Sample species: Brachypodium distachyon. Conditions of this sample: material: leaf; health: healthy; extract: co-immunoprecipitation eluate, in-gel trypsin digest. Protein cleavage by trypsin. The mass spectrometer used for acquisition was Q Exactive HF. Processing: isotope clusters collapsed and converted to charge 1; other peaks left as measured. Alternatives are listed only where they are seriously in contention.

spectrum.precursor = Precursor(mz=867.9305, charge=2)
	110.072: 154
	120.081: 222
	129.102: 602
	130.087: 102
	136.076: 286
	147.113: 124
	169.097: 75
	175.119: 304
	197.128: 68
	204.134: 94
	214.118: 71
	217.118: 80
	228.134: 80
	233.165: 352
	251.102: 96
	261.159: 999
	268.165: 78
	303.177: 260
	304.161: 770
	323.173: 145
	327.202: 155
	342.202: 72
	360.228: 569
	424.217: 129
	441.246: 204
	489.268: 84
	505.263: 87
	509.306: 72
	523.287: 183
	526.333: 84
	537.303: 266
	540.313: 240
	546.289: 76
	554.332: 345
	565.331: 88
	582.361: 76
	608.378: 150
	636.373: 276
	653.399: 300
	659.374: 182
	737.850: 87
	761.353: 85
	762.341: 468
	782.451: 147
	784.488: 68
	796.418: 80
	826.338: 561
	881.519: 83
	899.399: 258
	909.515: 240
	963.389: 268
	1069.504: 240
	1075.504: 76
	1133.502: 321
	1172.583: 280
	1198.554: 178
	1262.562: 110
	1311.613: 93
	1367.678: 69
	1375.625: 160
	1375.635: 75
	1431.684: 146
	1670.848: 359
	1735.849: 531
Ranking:
1) IFVIEGLHPM[+15.9949]YDQ[+0.9840]R, fairly high, 95%
Mods: oxidation on M10 and deamidation on Q13
Formula: C79H119N19O23S
Calculated monoisotopic mass: 1733.8447 Da
Mass error: +1.0 ppm
Intensity explained: 51%
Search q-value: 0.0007
Protein's organism: Brachypodium distachyon
Peak identities: 110.072 imm. H, 120.081 imm. F, 136.076 imm. Y, 175.119 y_1, 233.165 a_2, 261.159 b_2, 304.161 y_2, 342.202 int(VIE), 360.228 b_3, 489.268 int(FVIE), 659.374 b_6, 737.850 y_12^2+, 762.341 y_6-CH4SO, 826.338 y_6, 881.519 a_8, 899.399 y_7-CH4SO, 909.515 b_8, 963.389 y_7, 1069.504 y_9-CH4SO, 1133.502 y_9, 1198.554 y_10-CH4SO, 1375.635 y_11, 1431.684 b_12